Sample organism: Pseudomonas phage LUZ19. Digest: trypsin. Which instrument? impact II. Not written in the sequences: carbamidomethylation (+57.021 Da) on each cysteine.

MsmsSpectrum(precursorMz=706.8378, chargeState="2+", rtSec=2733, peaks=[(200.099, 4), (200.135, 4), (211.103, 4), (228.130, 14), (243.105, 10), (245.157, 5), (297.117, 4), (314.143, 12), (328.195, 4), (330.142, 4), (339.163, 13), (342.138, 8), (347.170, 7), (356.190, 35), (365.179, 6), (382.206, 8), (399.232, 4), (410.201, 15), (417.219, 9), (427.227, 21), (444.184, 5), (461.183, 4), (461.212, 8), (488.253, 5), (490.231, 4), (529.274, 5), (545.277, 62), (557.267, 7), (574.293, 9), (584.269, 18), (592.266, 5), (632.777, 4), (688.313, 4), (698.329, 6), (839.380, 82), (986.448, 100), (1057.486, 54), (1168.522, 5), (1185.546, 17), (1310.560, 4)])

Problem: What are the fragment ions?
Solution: 228.130 b2, 314.143 internal NQA, 328.195 a3, 339.163 b3-NH3, 347.170 internal QAF, 356.190 b3, 399.232 a4, 410.201 b4-NH3, 417.219 y3, 427.227 b4, 461.212 internal NQAF, 488.253 y4, 545.277 y5, 557.267 b5-NH3, 574.293 b5, 688.313 b6-NH3, 698.329 precursor-NH3²⁺, 839.380 y7, 986.448 y8, 1057.486 y9, 1168.522 y10-NH3, 1185.546 y10

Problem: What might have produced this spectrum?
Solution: LNQAFMYGANQR [high]

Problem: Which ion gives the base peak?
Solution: mz=986.448; ion=y8; description=the last 8 residues (FMYGANQR), charge 1+

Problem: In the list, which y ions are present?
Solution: y3, y4, y5, y7, y8, y9 and y10.

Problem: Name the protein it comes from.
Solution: Head-tail connector protein (gp30, A9J7B4), residues 340 to 351.

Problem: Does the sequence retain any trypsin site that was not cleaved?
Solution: The peptide contains none.